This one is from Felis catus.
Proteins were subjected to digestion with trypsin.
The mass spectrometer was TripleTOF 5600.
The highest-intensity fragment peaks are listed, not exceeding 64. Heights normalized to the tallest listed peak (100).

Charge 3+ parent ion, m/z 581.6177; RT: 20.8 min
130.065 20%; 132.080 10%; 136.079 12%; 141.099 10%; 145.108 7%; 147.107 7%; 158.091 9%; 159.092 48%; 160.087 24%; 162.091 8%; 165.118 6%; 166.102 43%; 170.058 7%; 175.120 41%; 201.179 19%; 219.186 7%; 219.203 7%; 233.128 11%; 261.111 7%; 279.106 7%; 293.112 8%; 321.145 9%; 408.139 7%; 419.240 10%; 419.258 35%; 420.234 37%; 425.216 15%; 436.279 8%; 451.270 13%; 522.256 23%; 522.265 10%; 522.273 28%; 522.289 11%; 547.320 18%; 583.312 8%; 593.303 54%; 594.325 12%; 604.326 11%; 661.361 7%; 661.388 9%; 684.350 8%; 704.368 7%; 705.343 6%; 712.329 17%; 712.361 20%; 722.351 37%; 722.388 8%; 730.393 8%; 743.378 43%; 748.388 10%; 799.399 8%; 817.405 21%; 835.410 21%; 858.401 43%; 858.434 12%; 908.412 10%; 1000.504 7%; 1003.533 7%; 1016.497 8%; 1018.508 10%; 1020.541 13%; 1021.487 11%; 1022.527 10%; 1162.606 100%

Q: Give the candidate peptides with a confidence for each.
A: [iTRAQ8plex]-NQGGSSWEAPYSR
Reliability: 0.99

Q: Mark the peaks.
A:
m/z 158.09: y1-17
m/z 159.09: immonium W
m/z 175.12: y1
m/z 419.26: b1
m/z 425.22: y3
m/z 522.27: y4
m/z 547.32: b2
m/z 593.30: y5
m/z 604.33: b3
m/z 661.36: b4
m/z 722.35: y6
m/z 748.39: b5
m/z 817.41: b6-18
m/z 835.41: b6
m/z 908.41: y7
m/z 1021.49: b7

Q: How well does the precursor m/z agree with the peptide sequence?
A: The error is -0.8 ppm relative to the theoretical m/z of 581.6182.